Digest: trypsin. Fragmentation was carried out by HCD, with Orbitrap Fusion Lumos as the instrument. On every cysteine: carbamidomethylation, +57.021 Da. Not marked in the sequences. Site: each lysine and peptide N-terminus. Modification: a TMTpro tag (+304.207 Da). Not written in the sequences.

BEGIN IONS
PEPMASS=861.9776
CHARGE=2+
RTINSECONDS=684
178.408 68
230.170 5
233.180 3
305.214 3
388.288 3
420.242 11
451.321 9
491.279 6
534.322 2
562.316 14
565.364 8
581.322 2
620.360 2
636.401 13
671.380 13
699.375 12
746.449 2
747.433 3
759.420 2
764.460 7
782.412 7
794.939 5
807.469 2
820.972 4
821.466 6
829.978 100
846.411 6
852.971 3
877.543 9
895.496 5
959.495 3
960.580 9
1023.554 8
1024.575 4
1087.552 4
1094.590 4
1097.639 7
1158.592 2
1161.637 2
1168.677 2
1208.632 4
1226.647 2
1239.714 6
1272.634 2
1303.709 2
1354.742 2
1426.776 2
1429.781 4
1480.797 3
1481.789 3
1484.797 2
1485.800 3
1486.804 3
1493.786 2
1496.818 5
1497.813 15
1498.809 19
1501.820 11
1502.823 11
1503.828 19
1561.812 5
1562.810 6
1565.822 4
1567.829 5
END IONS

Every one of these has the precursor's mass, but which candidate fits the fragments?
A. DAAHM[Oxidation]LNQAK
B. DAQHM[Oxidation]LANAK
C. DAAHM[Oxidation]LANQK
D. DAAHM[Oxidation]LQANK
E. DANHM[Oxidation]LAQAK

Select D (DAAHM[Oxidation]LQANK). Looking at matched b and y ions, we get 14 for A, 7 for B, 14 for C, 18 for D and 5 for E.

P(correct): 0.99
Fragment assignments: 305.21 is whole tag, 420.24 is b1, 451.32 is y1, 491.28 is b2, 534.32 is a3, 562.32 is b3, 565.36 is y2, 581.32 is y7^2+, 636.40 is y3, 671.38 is a4, 699.38 is b4, 746.45 is y4-18, 747.43 is y4-17, 764.46 is y4, 782.41 is b5-64, 829.98 is p-64^2+, 846.41 is b5, 852.97 is p-18^2+, 877.54 is y5, 895.50 is b6-64, 959.50 is b6, 960.58 is y6-64, 1023.55 is b7-64, 1024.58 is y6, 1087.55 is b7, 1094.59 is b8-64, 1097.64 is y7-64, 1158.59 is b8, 1161.64 is y7, 1168.68 is y8-64, 1208.63 is b9-64, 1239.71 is y9-64, 1272.63 is b9, 1303.71 is y9